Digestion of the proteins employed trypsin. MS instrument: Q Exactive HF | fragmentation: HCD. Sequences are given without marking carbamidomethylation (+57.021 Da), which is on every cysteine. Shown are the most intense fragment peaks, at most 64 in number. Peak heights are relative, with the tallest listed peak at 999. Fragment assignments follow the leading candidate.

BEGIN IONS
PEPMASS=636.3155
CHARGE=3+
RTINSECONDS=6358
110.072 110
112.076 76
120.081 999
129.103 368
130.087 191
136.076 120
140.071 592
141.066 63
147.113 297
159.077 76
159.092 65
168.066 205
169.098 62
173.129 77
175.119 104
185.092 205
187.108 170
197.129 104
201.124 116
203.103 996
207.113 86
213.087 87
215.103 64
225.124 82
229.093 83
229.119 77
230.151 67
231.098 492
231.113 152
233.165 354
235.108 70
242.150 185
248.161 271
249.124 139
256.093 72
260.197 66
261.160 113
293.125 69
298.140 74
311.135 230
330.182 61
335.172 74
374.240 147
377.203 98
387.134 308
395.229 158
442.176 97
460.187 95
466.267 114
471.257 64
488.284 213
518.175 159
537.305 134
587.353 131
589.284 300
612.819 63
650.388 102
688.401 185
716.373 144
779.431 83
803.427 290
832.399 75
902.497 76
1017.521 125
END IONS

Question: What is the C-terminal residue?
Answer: Residue: lysine (K).

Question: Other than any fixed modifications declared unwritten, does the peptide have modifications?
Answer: No.

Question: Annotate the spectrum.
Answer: {"147.113": "y1", "260.197": "y2", "374.240": "y4", "488.284": "y5", "587.353": "y6", "688.401": "y7", "803.427": "y8", "902.497": "y9", "1017.521": "y10", "129.103": "y1-H2O", "130.087": "y1-NH3", "471.257": "y5-NH3", "256.093": "b3-H2O", "387.134": "b4-H2O", "518.175": "b5-H2O", "159.077": "a2", "229.093": "int NGG"}

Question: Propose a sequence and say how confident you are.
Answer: EGSMMLQIDVDTVNGGLK
How sure: near certain

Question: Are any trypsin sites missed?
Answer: No site was missed.

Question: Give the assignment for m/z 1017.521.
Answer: That peak, m/z 1017.521, is y10: the last 10 residues (DVDTVNGGLK), charge 1+.